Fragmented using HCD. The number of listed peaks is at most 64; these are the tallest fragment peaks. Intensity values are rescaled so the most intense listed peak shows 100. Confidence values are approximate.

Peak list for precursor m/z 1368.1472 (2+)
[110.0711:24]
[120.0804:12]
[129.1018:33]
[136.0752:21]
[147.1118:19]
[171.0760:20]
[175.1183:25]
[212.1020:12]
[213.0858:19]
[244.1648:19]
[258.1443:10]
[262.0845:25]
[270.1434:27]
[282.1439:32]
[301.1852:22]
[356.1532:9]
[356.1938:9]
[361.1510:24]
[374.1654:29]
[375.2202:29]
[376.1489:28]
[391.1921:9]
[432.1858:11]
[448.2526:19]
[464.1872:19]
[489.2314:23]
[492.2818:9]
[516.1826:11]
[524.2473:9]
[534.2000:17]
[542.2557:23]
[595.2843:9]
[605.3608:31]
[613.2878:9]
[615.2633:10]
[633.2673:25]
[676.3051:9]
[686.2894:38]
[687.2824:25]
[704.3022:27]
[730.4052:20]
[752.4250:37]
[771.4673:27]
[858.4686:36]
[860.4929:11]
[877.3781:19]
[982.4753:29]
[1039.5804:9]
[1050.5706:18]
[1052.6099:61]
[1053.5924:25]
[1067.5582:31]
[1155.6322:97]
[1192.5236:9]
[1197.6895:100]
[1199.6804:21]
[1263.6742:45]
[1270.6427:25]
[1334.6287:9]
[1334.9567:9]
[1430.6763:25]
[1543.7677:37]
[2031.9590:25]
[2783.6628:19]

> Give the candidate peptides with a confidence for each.
SGQTC(cam)VAPDYILC(cam)DPSIQNQIVEK (prob. 0.99)

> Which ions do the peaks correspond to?
ion	m/z
y10	1155.6322
b7-H2O	686.2894
y13	1543.7677
y7	858.4686
y1-H2O	129.1018
y3	375.2202
b4	374.1654
int. PDY	376.1489
b7	704.3022
y12	1430.6763
y11	1270.6427
b6	633.2673
y17	2031.9590
b7-NH3	687.2824
int. TC(cam)V	361.1510
int. PDYI	489.2314
Imm-Y	136.0752
y6	730.4052
y1	147.1118
b5	534.2000
int. TC(cam)VA	432.1858
b5-H2O	516.1826
b6-H2O	615.2633
y2-H2O	258.1443
b4-H2O	356.1532
a7	676.3051
b11	1192.5236
int. IQN	356.1938